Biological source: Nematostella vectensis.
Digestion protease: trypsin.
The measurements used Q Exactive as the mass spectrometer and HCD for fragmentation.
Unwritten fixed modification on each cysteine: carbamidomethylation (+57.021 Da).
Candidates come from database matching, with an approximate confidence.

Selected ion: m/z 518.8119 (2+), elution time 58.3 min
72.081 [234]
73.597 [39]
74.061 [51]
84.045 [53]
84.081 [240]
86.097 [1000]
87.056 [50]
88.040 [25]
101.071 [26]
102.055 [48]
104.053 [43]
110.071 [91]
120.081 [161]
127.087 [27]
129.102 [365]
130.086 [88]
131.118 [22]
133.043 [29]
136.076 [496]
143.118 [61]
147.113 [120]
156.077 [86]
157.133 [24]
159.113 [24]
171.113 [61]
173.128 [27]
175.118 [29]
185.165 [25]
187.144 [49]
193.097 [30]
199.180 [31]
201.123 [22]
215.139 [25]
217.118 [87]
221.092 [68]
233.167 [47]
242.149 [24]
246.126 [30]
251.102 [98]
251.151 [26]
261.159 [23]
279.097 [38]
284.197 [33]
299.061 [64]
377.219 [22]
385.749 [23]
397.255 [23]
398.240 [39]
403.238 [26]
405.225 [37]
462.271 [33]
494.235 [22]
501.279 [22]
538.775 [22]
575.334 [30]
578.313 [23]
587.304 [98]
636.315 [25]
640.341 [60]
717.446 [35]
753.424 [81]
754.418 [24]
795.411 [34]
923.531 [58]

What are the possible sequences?
IGILNEHLK
ID confidence: confident
Other contenders: n/a

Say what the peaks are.
84.045	Imm-E-H2O
84.081	Imm-K-NH3
86.097	Imm-L/I
87.056	Imm-N
102.055	Imm-E
110.071	Imm-H
129.102	y1-H2O
130.086	y1-NH3
143.118	a2
147.113	y1
171.113	b2
284.197	b3
377.219	y6++
397.255	y3
398.240	int GILN
462.271	y8++
494.235	int LNEH
640.341	y5
753.424	y6
923.531	y8

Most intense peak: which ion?
At m/z 86.097: Imm-L/I, corresponding to the immonium ion of leucine or isoleucine.